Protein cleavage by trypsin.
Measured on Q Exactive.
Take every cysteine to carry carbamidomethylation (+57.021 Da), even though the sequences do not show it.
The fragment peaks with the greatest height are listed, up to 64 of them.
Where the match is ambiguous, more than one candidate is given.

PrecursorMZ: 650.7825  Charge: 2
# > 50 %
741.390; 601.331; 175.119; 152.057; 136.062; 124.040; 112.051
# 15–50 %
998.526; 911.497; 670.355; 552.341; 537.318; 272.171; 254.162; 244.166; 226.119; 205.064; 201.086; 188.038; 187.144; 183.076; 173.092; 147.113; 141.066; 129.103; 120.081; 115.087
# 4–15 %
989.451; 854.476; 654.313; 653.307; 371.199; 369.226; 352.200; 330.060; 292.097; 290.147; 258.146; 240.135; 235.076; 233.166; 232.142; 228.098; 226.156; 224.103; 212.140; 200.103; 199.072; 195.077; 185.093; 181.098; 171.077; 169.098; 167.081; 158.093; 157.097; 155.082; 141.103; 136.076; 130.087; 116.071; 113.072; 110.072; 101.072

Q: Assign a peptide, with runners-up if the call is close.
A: GM(ox)SGLAS(ph)PTLDR [almost certain]

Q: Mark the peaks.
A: 175.119 y1; 290.147 y2; 601.331 y5; 205.064 b2; 292.097 b3; 158.093 y1-NH3; 670.355 y6-H3PO4; 741.390 y7-H3PO4; 371.199 y7-H3PO4++; 854.476 y8-H3PO4; 911.497 y9-H3PO4; 998.526 y10-H3PO4; 141.066 b2-CH4SO; 228.098 b3-CH4SO; 240.135 int SGL-H2O; 258.146 int SGL

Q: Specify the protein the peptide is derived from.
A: SNARE complex subunit (NCU04119, Q1K7N0), residues 202 to 213.

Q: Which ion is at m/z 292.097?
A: m/z 292.097 is due to b3, that is, the first 3 residues (GMS), charge 1+.